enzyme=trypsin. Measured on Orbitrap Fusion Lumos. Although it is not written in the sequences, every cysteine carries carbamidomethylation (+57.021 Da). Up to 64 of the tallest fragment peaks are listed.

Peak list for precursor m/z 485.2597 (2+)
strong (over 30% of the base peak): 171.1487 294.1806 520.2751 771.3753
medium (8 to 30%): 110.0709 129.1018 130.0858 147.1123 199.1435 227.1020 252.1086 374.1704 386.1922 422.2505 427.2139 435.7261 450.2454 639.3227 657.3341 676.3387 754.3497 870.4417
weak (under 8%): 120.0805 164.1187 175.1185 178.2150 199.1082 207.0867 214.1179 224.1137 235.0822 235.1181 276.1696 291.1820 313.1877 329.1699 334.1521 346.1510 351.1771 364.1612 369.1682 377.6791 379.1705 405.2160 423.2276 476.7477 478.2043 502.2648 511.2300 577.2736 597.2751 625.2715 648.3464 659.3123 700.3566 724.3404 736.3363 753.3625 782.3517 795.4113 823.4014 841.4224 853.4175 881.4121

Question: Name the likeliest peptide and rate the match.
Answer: VVNHPEFK, 99%

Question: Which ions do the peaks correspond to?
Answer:
110.0709 imm(H)
120.0805 imm(F)
129.1018 y1-H2O
130.0858 y1-NH3
147.1123 y1
171.1487 a2
199.1082 int(PE-CO)
199.1435 b2
214.1179 int(VN)
224.1137 int(NH-CO)
227.1020 int(PE)
235.1181 int(HP)
252.1086 int(NH)
276.1696 y2-H2O
294.1806 y2
313.1877 b3
329.1699 y5^2
346.1510 int(HPE-H2O)
351.1771 int(VNH)
364.1612 int(HPE)
374.1704 int(PEF)
377.6791 y6-NH3^2
386.1922 y6^2
405.2160 y3-H2O
422.2505 a4
427.2139 y7-NH3^2
435.7261 y7^2
450.2454 b4
476.7477 p-NH3^2
478.2043 int(NHPE)
502.2648 y4-H2O
511.2300 int(HPEF)
520.2751 y4
639.3227 y5-H2O
648.3464 a6
657.3341 y5
659.3123 b6-NH3
676.3387 b6
753.3625 y6-H2O
754.3497 y6-NH3
771.3753 y6
795.4113 a7
823.4014 b7
853.4175 y7-NH3
870.4417 y7

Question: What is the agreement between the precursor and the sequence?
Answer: m/z calculated: 485.2613. Resulting error: -3.2 ppm.